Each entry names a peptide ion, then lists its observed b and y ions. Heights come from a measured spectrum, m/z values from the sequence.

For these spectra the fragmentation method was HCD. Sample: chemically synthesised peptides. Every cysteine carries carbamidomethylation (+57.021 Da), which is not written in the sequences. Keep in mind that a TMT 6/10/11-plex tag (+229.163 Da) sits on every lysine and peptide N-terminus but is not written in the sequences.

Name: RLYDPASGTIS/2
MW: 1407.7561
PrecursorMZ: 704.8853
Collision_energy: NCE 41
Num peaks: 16
219.134 5 y2
386.271 11 b1
437.753 11 b5²⁺
473.271 10 b6²⁺
499.355 4 b2
516.787 8 b7²⁺
545.298 15 b8²⁺
595.822 4 b9²⁺
632.325 1 y7
662.419 8 b3
777.446 100 b4
874.498 2 b5
945.536 4 b6
1032.568 2 b7
1089.589 10 b8
1190.637 4 b9

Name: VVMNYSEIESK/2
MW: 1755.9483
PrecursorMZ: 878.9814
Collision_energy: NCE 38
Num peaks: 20
329.239 100 b1
376.276 41 y1
428.307 67 b2
463.308 56 y2
559.348 28 b3
592.350 37 y3
673.390 36 b4
705.434 27 y4
834.477 11 y5
836.454 17 b5
921.509 29 y6
923.486 8 b6
1052.528 27 b7
1084.572 11 y7
1165.612 7 b8
1198.615 12 y8
1294.655 8 b9
1329.656 13 y9
1381.687 4 b10
1428.724 16 y10

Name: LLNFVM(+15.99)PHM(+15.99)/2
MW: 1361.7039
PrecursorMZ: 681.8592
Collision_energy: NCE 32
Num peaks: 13
166.053 6 y1
303.112 17 y2
343.254 11 b1
400.165 51 y3
456.338 9 b2
547.200 4 y4
570.381 18 b3
599.336 25 b8²⁺
717.450 51 b4
816.518 87 b5
907.380 2 y7
963.553 100 b6
1020.464 3 y8

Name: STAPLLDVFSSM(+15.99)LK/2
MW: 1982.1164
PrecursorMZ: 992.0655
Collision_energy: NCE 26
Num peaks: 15
317.202 18 b1
376.276 27 y1
418.250 18 b2
489.287 100 b3
489.360 9 y2
699.424 18 b5
810.459 18 y5
812.508 27 b6
927.535 55 b7
957.528 18 y6
1026.603 18 b8
1056.596 27 y7
1171.623 18 y8
1173.672 9 b9
1494.844 45 y11

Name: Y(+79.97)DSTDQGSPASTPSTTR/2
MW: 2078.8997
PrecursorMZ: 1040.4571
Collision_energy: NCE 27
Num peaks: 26
175.119 12 y1
276.167 7 y2
377.214 5 y3
473.200 12 b1
561.299 60 y5
588.227 61 b2
662.347 17 y6
675.259 4 b3
749.379 17 y7
776.307 3 b4
820.416 5 y8
891.333 100 b5
917.469 50 y9
1004.501 10 y10
1019.392 20 b6
1061.522 16 y11
1076.413 9 b7
1163.446 18 b8
1189.581 70 y12
1260.498 3 b9
1304.608 5 y13
1331.535 12 b10
1405.655 5 y14
1492.687 30 y15
1519.615 6 b12
1607.714 4 y16

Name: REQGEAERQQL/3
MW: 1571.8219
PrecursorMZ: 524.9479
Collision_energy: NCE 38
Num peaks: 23
132.102 23 y1
193.639 18 b1²⁺
258.161 29 b2²⁺
260.160 6 y2
322.190 15 b3²⁺
350.701 11 b4²⁺
386.271 4 b1
388.219 1 y3
415.222 61 b5²⁺
450.740 42 b6²⁺
515.262 100 b7²⁺
544.320 24 y4
593.312 49 b8²⁺
657.342 18 b9²⁺
673.363 22 y5
744.400 47 y6
829.437 4 b5
873.442 13 y7
900.474 3 b6
930.464 14 y8
1029.516 5 b7
1058.522 6 y9
1187.565 4 y10

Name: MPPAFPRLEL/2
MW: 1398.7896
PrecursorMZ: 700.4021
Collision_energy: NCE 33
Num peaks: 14
361.211 100 b1
458.263 5 b2
471.774 8 y8²⁺
513.791 10 b7²⁺
520.300 42 y9²⁺
570.333 2 b8²⁺
626.353 6 b4
627.382 6 y5
634.855 14 b9²⁺
773.422 15 b5
774.451 6 y6
845.488 3 y7
942.541 11 y8
1039.594 85 y9

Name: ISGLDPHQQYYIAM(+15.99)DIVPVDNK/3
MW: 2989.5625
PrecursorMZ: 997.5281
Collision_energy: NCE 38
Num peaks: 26
343.254 10 b1
376.276 11 y1
401.237 2 y5²⁺
430.286 3 b2
475.269 6 b7²⁺
487.308 3 b3
490.319 27 y2
539.298 11 b8²⁺
600.392 6 b4
603.327 16 b9²⁺
605.346 11 y3
684.859 15 b10²⁺
704.414 3 y4
715.419 100 b5
766.391 10 b11²⁺
801.467 54 y5
812.472 4 b6
822.933 4 b12²⁺
858.451 2 b13²⁺
900.535 10 y6
949.530 5 b7
957.498 2 y14²⁺
1013.619 4 y7
1077.589 2 b8
1128.646 3 y8
1205.648 1 b9

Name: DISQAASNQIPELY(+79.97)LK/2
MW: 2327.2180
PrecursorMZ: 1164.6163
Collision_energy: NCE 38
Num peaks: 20
345.197 73 b1
376.276 81 y1
458.281 37 b2
489.360 35 y2
545.313 29 b3
673.372 54 b4
732.389 21 y3
744.409 54 b5
815.446 42 b6
845.474 19 y4
902.478 17 b7
1016.521 23 b8
1071.569 100 y6
1144.580 54 b9
1184.653 7 y7
1257.664 27 b10
1426.754 2 y9
1483.759 2 b12
1513.786 3 y10
1584.824 2 y11

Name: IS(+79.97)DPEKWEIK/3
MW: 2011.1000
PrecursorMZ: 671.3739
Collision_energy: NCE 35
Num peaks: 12
343.254 9 b1
376.276 15 y1
489.360 7 y2
510.253 1 b2
581.373 10 y5²⁺
604.820 3 b6²⁺
618.402 5 y3
625.280 17 b3
694.421 100 y7²⁺
751.935 7 y8²⁺
762.381 2 b8²⁺
804.482 4 y4

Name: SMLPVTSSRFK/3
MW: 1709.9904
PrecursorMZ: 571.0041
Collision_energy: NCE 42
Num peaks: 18
317.202 22 b1
376.276 53 y1
383.742 3 y4²⁺
427.258 3 y5²⁺
448.243 52 b2
523.344 29 y2
561.327 100 b3
575.843 34 y8²⁺
594.834 7 b9²⁺
632.385 6 y9²⁺
658.380 6 b4
697.905 6 y10²⁺
757.448 15 b5
858.496 4 b6
945.528 3 b7
954.557 7 y6
1053.625 4 y7
1150.678 28 y8

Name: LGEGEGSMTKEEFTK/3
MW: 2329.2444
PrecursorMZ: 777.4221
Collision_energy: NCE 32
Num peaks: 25
343.254 60 b1
376.276 40 y1
400.276 20 b2
477.323 30 y2
529.318 50 b3
620.371 20 y6²⁺
624.392 50 y3
670.895 20 y7²⁺
715.382 40 b5
724.895 30 b10²⁺
736.415 10 y8²⁺
753.434 50 y4
772.404 40 b6
779.931 10 y9²⁺
789.416 50 b11²⁺
808.442 60 y10²⁺
853.937 60 b12²⁺
859.436 10 b7
882.477 30 y5
901.474 60 y12²⁺
927.471 30 b13²⁺
965.995 10 y13²⁺
977.995 20 b14²⁺
990.476 10 b8
994.506 100 y14²⁺